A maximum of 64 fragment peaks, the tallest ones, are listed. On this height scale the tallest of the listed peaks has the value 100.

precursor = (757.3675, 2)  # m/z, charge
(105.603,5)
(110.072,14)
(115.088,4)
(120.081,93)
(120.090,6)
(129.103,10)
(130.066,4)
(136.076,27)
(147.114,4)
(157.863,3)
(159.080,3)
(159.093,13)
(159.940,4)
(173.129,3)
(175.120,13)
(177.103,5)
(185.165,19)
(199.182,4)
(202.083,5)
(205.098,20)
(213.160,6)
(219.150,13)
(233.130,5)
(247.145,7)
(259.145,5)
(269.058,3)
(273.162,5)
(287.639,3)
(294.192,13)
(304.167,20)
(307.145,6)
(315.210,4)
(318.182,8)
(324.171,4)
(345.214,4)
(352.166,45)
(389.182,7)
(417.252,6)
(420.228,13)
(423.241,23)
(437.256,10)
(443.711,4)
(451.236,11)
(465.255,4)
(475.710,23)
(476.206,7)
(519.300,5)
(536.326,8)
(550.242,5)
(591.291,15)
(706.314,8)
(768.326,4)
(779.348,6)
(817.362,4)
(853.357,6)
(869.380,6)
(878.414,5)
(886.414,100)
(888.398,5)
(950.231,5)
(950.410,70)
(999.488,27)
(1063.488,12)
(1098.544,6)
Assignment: FGFVLPM(+15.99)DECLAR (prob. 0.99)
Mods: oxidation on M7
Formula: C68H104N16O19S2
Calculated monoisotopic mass: 1512.7105 Da
Mass error: +6.6 ppm
Backbone bonds with an ion: 8 of 12
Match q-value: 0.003
From protein: Histidine biosynthesis bifunctional protein HisB (hisB, Q9S5G5)
Species: Escherichia coli
Order not fixed by the main ion series: F1-G2, E9-A12
Fragment ions: 120.081 (immonium F), 175.120 (y1), 177.103 (a2), 205.098 (b2), 304.167 (internal GFV), 324.171 (a3), 352.166 (b3), 417.252 (internal GFVL), 423.241 (a4), 443.711 (y8-CH4SO(2+)), 451.236 (b4), 475.710 (y8(2+)), 591.291 (y5), 706.314 (y6), 853.357 (y7), 886.414 (y8-CH4SO), 950.410 (y8), 1063.488 (y9)

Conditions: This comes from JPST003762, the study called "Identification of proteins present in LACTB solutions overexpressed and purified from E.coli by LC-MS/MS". Species: Escherichia coli. Proteins were proteolysed with trypsin. The measurements used Q Exactive as the mass spectrometer and HCD for fragmentation.